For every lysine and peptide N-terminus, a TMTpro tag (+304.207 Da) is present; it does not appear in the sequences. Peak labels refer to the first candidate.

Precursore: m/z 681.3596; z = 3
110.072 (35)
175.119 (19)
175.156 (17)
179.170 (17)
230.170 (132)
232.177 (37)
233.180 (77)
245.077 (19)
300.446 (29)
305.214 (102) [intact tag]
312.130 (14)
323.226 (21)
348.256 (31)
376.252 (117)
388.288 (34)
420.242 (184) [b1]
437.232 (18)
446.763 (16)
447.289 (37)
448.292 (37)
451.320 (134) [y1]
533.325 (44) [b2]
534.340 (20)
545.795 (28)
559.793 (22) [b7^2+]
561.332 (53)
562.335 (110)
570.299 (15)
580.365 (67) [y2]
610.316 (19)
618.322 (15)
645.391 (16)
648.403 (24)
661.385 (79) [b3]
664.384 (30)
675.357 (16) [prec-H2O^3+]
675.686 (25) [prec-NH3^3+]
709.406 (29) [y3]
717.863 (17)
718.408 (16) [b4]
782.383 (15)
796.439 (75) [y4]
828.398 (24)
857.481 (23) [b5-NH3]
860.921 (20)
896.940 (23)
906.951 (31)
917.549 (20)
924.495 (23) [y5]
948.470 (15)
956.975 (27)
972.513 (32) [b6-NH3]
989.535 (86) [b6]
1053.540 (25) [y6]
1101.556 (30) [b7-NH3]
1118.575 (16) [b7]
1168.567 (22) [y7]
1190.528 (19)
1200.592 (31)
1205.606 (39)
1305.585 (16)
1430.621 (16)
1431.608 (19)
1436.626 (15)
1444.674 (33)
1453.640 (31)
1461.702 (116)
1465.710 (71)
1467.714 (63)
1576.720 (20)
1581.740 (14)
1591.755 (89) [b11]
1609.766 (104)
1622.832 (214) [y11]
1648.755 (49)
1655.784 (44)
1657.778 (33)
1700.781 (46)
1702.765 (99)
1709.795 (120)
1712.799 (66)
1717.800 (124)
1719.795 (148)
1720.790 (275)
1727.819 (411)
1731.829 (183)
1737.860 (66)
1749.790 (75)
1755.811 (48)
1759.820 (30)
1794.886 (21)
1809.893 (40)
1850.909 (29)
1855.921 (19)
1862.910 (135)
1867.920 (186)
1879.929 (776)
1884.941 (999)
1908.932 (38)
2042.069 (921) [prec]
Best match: DLQGRDEQSEEK
How sure: 99%
Modified residues: only the fixed ones | Formula: C72[13C]14H142N20[15N]4O32 | Precursor mass error: -0.2 ppm | Share of listed intensity explained: 28% | Protein: Myosin-9 (MYH9, P35579) | Position in protein: 1572-1583 | Taxon: Homo sapiens | Order taken from the database: none

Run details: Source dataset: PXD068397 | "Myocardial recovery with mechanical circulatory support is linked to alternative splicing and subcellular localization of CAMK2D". This sample is of Homo sapiens origin. Peptides were generated by digestion with trypsin. Acquisition instrument: Q Exactive HF-X. Fragment m/z values are singly charged equivalents where a charge could be assigned, and as recorded otherwise.